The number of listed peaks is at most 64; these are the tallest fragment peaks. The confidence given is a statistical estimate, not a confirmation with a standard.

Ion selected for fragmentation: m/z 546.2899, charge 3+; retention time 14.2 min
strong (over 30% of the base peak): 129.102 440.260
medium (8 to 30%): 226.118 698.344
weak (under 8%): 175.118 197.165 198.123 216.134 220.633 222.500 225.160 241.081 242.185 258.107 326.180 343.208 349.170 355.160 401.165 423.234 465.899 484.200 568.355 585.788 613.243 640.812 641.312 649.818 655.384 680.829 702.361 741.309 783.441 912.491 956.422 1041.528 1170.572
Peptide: LKPQEEEQSKPPAR
Confidence: confident
Close rivals: none
Modifications: none
Formula: C70H117N21O24
Calculated monoisotopic mass: 1635.8580 Da
Precursor mass error: -6.2 ppm
Bonds covered: 11 of 13
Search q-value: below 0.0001
Protein's organism: Mus musculus
Residues the ladder does not order: L1-K2, P12-A13
Fragment matches:
ion	m/z
y1	175.118
PQ-CO internal	198.123
SK internal	216.134
y4^2	220.633
b2-NH3	225.160
PQ internal	226.118
b2	242.185
QE internal	258.107
y3-NH3	326.180
y3	343.208
PQE internal	355.160
y4-NH3	423.234
y4	440.260
y12^3	465.899
PQEE internal	484.200
y5	568.355
y10^2	585.788
PQEEE internal	613.243
y11-H2O^2	640.812
y11-H2O^2 M+1	641.312
y11^2	649.818
y6	655.384
y12^2	698.344
y7	783.441
y8	912.491
y9	1041.528
y10	1170.572

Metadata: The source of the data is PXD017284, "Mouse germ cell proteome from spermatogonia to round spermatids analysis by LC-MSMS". Sample: Mus musculus. Sample details: material: male germ cells; fraction: fraction 1. Proteolysis: trypsin. How were the spectra acquired? On Q Exactive HF, using HCD.